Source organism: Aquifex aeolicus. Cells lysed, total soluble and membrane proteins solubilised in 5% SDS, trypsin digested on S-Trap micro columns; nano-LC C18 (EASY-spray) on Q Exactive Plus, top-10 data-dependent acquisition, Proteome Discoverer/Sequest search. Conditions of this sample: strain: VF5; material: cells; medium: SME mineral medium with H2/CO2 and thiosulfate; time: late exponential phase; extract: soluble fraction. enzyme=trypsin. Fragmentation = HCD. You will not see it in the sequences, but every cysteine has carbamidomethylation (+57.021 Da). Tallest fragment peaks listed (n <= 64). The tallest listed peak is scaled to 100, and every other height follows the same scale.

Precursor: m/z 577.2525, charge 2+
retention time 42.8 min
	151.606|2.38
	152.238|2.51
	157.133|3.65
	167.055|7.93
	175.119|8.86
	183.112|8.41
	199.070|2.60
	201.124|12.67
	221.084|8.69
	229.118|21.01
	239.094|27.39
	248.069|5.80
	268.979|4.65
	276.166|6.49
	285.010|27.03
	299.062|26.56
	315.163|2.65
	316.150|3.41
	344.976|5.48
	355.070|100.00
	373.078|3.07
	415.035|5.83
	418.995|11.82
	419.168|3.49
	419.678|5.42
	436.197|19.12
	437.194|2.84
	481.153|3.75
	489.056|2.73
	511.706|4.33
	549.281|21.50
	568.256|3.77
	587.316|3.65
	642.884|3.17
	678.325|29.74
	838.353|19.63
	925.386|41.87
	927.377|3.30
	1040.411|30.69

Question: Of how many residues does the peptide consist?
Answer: The peptide is 9 residues long.

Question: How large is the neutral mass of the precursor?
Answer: (m/z − 1.00728) × 2 = 1152.490 Da.

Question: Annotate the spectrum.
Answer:
925.386	y7
1040.411	y8
678.325	y5
549.281	y4
229.118	b2
838.353	y6
436.197	y3
201.124	a2
175.119	y1
276.166	y2
248.069	internal SC
419.678	y6^2
511.706	y8-18^2
419.168	y3-17
316.150	b3

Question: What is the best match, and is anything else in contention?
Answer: LDSCEICTR (0.99)

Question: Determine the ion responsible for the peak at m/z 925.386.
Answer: The ion observed at m/z 925.386 is y7. It represents the last 7 residues (SCEICTR), charge 1+.

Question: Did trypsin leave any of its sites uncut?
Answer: No site was missed.